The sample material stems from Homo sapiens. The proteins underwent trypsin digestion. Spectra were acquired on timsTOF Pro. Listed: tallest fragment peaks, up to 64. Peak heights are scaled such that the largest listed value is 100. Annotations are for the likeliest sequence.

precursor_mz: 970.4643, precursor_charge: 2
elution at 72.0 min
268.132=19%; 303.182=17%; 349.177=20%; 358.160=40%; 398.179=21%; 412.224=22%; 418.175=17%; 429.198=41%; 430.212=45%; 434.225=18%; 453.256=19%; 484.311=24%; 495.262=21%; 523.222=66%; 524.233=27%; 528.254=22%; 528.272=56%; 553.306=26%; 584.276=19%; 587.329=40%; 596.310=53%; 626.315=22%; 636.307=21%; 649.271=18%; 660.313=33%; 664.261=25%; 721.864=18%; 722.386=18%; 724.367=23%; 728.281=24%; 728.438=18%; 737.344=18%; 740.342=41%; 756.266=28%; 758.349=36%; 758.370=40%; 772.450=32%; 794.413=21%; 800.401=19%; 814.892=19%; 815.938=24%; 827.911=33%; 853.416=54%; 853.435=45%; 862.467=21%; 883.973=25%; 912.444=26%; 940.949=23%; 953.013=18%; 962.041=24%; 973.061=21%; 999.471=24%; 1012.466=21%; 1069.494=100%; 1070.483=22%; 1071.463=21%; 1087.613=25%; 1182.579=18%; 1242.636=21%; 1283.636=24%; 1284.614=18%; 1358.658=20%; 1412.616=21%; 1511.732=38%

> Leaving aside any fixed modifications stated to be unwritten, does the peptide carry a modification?
Yes, as follows: deamidation on N1 and propionamide on C15.

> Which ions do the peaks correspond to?
- y3, 349.18
- y4, 523.22
- y5, 636.31
- y6, 737.34
- y9, 1012.47
- y10, 1069.49
- y11, 1182.58
- y12, 1283.64
- y14, 1511.73
- b3, 358.16
- b4, 429.20
- b5, 528.27
- b7, 758.35
- b7-H2O, 740.34
- b8-H2O, 853.44

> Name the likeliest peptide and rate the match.
1. N[Deamidated]LEAVETLGSTSTIC[Propionamide]SDK [95%]